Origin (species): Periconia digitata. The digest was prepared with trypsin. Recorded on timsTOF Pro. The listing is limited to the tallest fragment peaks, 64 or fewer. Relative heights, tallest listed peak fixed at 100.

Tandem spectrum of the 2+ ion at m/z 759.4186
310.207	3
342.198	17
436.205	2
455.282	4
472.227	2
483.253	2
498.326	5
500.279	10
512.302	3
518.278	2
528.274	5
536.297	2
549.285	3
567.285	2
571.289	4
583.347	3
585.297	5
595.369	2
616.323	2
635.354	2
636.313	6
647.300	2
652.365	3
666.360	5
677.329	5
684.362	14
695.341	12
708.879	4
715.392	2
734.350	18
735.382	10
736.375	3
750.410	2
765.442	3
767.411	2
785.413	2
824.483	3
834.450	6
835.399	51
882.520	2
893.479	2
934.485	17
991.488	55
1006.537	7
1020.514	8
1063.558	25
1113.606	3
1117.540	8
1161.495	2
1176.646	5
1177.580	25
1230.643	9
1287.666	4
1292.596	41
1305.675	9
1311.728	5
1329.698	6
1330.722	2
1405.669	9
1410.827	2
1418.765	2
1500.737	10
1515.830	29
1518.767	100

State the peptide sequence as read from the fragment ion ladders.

Precursor m/z = 759.4186, charge = 2+, neutral mass = 1516.823 Da.

Reading from the C-terminal end, the y series starts at water plus a proton (19.018):
y 436.205: +417.187 = residues not identified by this step
y 549.285: +113.080 = L/I
y 636.313: +87.028 = S
y 735.382: +99.069 = V
y 834.450: +99.068 = V
y 1006.537: +172.087 = tentatively A + T, order unknown
y 1063.558: +57.021 = G
y 1176.646: +113.088 = L/I
y 1305.675: +129.029 = E
y 1418.765: +113.090 = L/I
From the final y ion to the full peptide (MH+): 99.06 = V

b series (read from the N-terminus; start 1.007, a proton):
b 342.198: +341.191 = residues not identified by this step
b 455.282: +113.084 = L/I
b 512.302: +57.020 = G
b 583.347: +71.045 = A
b 882.520: +299.173 = tentatively L/I + W, order unknown

Between the cleavages of b 583.347 and y 834.450, by the precursor mass: 101.04 = T

These singly charged ions give only part of the sequence: VLELGATVVSL{417.187}. I and L are not distinguished.

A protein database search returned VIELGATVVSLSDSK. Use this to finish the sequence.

SDSK accounts for the 417.187 gap (calc. 417.186).
Its calculated mass is 1516.835 Da, and the precursor gives 1516.823.

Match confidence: confident, 99%
Peak assignments: 436.205 (y4); 549.285 (y5); 636.313 (y6); 735.382 (y7); 834.450 (y8); 1006.537 (y10); 1063.558 (y11); 1176.646 (y12); 1305.675 (y13); 1418.765 (y14); 342.198 (b3); 455.282 (b4); 512.302 (b5); 583.347 (b6); 882.520 (b9); 1287.666 (y13-18); 765.442 (b8-18); 750.410 (p-18^2)
Likely interfering peptide: LLDWGVTSEEELK [z=2] - 518.278 (y4); 528.274 (b4); 585.297 (b5); 684.362 (b6); 734.350 (y6); 785.413 (b7); 835.399 (y7); 991.488 (y9); 1292.596 (y11); 1405.669 (y12)